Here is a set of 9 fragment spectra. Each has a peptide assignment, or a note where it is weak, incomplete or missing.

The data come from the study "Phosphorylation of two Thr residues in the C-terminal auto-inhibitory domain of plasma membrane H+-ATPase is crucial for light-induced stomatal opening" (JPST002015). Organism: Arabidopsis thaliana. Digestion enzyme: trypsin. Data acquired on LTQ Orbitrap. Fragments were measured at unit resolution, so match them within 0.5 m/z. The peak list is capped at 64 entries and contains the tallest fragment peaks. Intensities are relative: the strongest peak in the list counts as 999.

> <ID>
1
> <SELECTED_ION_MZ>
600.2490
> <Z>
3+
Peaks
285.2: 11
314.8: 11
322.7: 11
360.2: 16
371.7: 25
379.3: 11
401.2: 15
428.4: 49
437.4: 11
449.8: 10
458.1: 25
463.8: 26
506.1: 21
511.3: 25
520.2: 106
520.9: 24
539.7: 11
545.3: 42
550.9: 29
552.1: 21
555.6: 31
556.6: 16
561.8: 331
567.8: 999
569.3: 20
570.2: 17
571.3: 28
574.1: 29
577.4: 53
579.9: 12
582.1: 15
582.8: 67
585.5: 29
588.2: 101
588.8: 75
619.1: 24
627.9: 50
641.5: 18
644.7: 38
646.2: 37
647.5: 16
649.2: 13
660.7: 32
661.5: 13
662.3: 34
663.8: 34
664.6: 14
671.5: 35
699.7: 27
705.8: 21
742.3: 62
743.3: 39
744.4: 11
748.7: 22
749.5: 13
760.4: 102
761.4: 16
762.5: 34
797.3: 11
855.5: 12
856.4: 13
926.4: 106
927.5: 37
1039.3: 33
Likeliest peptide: FHFSDYEINTSGSS(ph)K
Match probability: 0.60
Also possible: FHFSDYEINTSGS(ph)SK (confidence 0.40)
Positional isomers that this scan does not fully resolve.
Ions assigned for the leading candidate: 458.1 y_4 | 463.8 b_7^2 | 520.2 b_8^2 | 545.3 y_5 | 567.8 parent-98^3 | 577.4 b_9^2 | 627.9 b_10^2 | 646.2 y_6 | 671.5 b_11^2 | 760.4 y_7 | 761.4 y_7+i | 926.4 b_7 | 927.5 b_7+i | 1039.3 b_8

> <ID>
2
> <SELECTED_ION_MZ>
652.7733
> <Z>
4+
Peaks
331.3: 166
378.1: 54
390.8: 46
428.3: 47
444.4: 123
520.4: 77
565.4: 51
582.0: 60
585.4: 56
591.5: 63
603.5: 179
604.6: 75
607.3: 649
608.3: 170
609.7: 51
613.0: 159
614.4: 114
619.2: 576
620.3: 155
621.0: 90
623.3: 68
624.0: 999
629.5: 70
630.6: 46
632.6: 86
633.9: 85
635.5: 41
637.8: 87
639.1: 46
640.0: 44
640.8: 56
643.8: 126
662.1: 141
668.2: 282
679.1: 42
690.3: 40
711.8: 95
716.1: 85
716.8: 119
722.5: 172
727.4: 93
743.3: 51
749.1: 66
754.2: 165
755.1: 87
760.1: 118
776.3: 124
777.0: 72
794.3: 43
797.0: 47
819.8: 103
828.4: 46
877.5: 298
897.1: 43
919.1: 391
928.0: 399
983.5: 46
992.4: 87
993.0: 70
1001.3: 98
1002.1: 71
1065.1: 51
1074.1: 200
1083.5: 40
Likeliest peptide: GGDVES(ph)GKSEHADSDSDTFYIPSK
Match probability: 0.35
Also possible: GGDVESGKS(ph)EHADSDSDTFYIPSK (confidence 0.30); GGDVESGKSEHADS(ph)DSDTFYIPSK (confidence 0.20); GGDVESGKSEHADSDS(ph)DTFYIPSK (confidence 0.05)
Positional isomers that this scan does not fully resolve.
Ions assigned for the leading candidate: 331.3 y_3 | 428.3 y_7^2 | 444.4 y_4 | 607.3 y_5 | 608.3 y_5+i | 619.2 b_18^3 | 668.2 b_19^3 | 722.5 b_20^3 | 760.1 b_21^3 or b_22-98^3 | 776.3 b_15^2 | 819.8 b_16^2 | 828.4 b_17-98^2 | 877.5 b_17^2 | 919.1 b_18-18^2 | 928.0 b_18^2 | 992.4 y_18^2 or b_19-18^2 | 1001.3 b_19^2 | 1074.1 b_20-18^2

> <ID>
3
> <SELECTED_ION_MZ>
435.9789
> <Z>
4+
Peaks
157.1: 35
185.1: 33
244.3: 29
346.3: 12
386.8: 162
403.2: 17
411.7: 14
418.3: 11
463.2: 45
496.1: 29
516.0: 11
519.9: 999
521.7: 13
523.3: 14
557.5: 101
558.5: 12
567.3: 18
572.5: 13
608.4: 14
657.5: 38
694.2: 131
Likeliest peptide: ALAVVEKPIEEHT(ph)PK
Match probability: 0.99
Calculated mass: 1739.8859 Da; Error: +0.3 ppm
Ions assigned: 157.1 a_2 | 185.1 b_2 | 244.3 y_2 | 386.8 y_9^3 | 496.1 y_12^3 | 519.9 y_13^3 | 557.5 y_14^3 | 694.2 y_11^2

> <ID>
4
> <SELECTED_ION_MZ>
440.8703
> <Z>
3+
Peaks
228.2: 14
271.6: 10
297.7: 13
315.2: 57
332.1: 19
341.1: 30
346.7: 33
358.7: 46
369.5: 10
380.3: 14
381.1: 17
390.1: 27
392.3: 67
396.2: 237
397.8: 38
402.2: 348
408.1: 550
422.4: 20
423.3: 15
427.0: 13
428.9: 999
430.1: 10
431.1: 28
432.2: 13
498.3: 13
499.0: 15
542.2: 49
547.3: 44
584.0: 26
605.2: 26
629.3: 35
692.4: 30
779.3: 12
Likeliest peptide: KVPS(ph)LSSLSS(ph)R
Match probability: 0.70
Also possible: KVPS(ph)LSSLS(ph)SR (confidence 0.25)
Positional isomers that this scan does not fully resolve.
Ions assigned for the leading candidate: 315.2 y_5^2 | 341.1 b_7-98^2 | 346.7 b_6^2 | 358.7 y_6^2 | 390.1 b_7^2 | 397.8 b_8-98^2 | 408.1 parent-98^3 | 542.2 y_4 | 547.3 y_9^2 | 605.2 b_5 | 629.3 y_5 | 692.4 b_6

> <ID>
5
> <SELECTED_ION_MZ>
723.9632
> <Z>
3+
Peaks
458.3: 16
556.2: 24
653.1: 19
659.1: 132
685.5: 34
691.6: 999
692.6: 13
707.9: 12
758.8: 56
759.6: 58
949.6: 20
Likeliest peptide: RS(ph)YS(ph)PGYEGAAAAAPDRDR
Match probability: 0.80
Also possible: RSY(ph)S(ph)PGYEGAAAAAPDRDR (confidence 0.10)
Positional isomers that this scan does not fully resolve.
Ions assigned for the leading candidate: 556.2 b_4-98 | 691.6 parent-98^3 | 707.9 b_14-98^2 | 758.8 y_15^2 | 949.6 b_18-98^2

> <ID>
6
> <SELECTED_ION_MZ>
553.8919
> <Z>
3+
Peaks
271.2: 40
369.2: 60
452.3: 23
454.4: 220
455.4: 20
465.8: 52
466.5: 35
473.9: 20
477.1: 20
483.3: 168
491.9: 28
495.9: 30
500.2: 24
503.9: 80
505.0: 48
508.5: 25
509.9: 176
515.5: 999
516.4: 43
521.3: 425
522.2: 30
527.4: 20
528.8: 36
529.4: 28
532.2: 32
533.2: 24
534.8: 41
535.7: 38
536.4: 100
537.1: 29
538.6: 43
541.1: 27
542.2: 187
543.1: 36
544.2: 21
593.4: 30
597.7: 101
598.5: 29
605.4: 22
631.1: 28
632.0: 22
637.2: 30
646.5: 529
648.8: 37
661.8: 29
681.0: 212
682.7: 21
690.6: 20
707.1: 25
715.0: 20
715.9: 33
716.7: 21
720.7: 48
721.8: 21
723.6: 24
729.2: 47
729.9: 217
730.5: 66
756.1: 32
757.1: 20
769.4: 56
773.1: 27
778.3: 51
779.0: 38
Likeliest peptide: NSS(ph)PPS(ph)PFHPAAYK
Match probability: 0.80
Also possible: NSS(ph)PPSPFHPAAY(ph)K (confidence 0.10); NS(ph)SPPS(ph)PFHPAAYK (confidence 0.05)
Positional isomers that this scan does not fully resolve.
Ions assigned for the leading candidate: 452.3 y_4 | 454.4 y_12-98^3 | 483.3 y_13-98^3 | 521.3 parent-98^3 | 597.7 y_10^2 | 646.5 y_11^2 | 681.0 y_12-98^2 | 729.9 y_12^2

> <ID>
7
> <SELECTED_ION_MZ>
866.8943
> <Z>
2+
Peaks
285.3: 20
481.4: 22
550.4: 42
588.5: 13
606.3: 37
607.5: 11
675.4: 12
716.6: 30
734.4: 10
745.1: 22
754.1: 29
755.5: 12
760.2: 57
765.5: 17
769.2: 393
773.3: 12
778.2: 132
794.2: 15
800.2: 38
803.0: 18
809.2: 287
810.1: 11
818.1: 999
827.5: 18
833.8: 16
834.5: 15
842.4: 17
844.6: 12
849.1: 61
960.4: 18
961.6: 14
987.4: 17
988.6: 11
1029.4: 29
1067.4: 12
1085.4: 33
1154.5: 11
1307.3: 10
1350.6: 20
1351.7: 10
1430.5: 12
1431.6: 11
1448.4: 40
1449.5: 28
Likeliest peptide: RKPVS(ph)PSQS(ph)PTGFGK
Match probability: 0.98
Calculated mass: 1731.7747 Da; Error: -0.3 ppm
Ions assigned: 481.4 b_4 | 550.4 b_5-98 | 606.3 y_6 | 607.5 y_6+i | 675.4 y_7-98 | 716.6 b_13-98^2 | 734.4 b_7-98 | 818.1 parent-98^2 | 987.4 y_10-98 | 1029.4 b_9-98 | 1085.4 y_10 | 1154.5 y_11-98 | 1350.6 y_13-98 | 1351.7 y_13-98+i | 1448.4 y_13 | 1449.5 y_13+i

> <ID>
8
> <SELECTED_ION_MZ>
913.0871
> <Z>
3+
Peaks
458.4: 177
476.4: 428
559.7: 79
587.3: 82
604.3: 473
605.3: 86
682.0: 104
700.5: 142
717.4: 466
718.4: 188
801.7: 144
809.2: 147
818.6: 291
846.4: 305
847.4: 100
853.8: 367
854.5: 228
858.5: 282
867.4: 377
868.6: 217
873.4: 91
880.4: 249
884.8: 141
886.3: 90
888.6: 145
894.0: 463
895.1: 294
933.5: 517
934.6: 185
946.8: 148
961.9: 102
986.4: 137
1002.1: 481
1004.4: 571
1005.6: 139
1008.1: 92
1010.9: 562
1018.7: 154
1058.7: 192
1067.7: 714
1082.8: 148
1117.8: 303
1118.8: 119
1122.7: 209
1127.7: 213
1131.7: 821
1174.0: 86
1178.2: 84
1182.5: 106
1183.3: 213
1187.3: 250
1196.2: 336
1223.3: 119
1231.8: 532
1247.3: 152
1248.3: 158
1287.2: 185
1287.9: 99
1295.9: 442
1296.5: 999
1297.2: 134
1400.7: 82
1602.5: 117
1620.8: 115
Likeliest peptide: EILQSES(ph)FKEEGYLASELQEAEK
Match probability: 0.50
Also possible: EILQS(ph)ESFKEEGYLASELQEAEK (confidence 0.30); EILQSESFKEEGY(ph)LASELQEAEK (confidence 0.15)
Positional isomers that this scan does not fully resolve.
Ions assigned for the leading candidate: 476.4 y_4 | 559.7 y_10^2 | 587.3 b_10-98^2 or y_5-17 | 604.3 y_5 | 605.3 y_5+i | 717.4 y_6 | 718.4 y_6+i | 818.6 b_14-98^2 | 846.4 y_7 | 847.4 y_7+i | 858.5 b_14-18^2 | 867.4 b_7 or b_14^2 | 894.0 b_15-18^2 | 933.5 y_8 | 934.6 y_8+i | 946.8 b_16^2 | 961.9 b_17-98^2 | 986.4 y_9-18 or a_8 | 1002.1 b_17-18^2 | 1004.4 y_9 | 1005.6 y_9+i | 1010.9 b_17^2 | 1018.7 b_18-98^2 | 1058.7 b_18-18^2 | 1067.7 b_18^2 | 1082.8 b_19-98^2 | 1117.8 y_10 | 1118.8 y_10+i | 1122.7 b_19-18^2 | 1127.7 y_19^2 | 1131.7 b_19^2 | 1182.5 b_21-98^2 or y_20-18^2 | 1196.2 b_20^2 | 1231.8 b_21^2 | 1247.3 b_22-98^2 | 1248.3 y_21^2 | 1287.2 b_22-18^2 | 1296.5 b_22^2 | 1400.7 b_11 | 1620.8 b_13

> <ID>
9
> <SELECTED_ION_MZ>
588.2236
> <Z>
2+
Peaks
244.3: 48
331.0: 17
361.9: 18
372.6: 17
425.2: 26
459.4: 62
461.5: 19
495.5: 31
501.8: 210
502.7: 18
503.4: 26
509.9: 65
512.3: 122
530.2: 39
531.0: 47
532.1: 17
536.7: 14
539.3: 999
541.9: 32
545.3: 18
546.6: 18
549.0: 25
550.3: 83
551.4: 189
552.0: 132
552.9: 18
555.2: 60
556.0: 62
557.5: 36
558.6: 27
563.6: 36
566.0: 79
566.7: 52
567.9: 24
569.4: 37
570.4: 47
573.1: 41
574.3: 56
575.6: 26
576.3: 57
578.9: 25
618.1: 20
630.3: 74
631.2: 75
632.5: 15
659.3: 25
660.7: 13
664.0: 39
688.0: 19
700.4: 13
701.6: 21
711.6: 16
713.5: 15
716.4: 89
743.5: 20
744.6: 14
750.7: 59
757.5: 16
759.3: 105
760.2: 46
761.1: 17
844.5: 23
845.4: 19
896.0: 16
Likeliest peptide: S(ph)YEGFSYSR
Match probability: 0.98
Calculated mass: 1174.4332 Da; Error: -0.5 ppm
Ions assigned: 425.2 y_3 | 512.3 y_4 | 539.3 parent-98^2 | 659.3 y_5 | 716.4 y_6